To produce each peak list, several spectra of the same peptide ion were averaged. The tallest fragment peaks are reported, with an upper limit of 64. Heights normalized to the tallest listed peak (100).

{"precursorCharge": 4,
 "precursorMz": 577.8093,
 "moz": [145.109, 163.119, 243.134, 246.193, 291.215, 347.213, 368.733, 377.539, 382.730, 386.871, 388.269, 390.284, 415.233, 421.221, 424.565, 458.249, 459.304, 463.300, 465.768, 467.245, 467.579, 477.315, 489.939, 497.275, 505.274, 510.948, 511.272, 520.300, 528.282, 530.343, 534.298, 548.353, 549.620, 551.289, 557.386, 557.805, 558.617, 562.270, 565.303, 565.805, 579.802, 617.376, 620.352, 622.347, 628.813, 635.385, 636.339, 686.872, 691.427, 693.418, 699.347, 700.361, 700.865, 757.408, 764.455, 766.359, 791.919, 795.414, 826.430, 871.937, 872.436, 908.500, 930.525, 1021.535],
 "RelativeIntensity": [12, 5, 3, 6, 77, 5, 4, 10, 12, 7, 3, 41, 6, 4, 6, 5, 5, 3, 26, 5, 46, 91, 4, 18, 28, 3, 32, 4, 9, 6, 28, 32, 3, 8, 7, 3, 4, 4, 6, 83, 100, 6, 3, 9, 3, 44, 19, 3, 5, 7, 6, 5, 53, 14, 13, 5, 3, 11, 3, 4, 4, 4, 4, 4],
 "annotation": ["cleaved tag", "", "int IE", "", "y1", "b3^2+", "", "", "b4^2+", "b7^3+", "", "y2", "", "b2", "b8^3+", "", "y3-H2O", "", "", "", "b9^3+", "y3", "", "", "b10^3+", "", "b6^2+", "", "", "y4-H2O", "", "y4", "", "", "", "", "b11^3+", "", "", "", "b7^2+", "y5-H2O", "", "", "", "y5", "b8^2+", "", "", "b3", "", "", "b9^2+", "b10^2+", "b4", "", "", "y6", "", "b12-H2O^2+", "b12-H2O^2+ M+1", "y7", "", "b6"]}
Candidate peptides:
  (+144.10)-FEK(+144.10)APC(+57.02)HIELC(+57.02)SASVK(+144.10)	99%
Formula: C93[13C]9H166N25[15N]3O28S2
Calculated monoisotopic mass: 2307.2081 Da
Explained intensity: 70%
Backbone bonds with an ion: 13 of 15

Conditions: Sample source (organism): Plasmodium falciparum. The fragments were produced by HCD.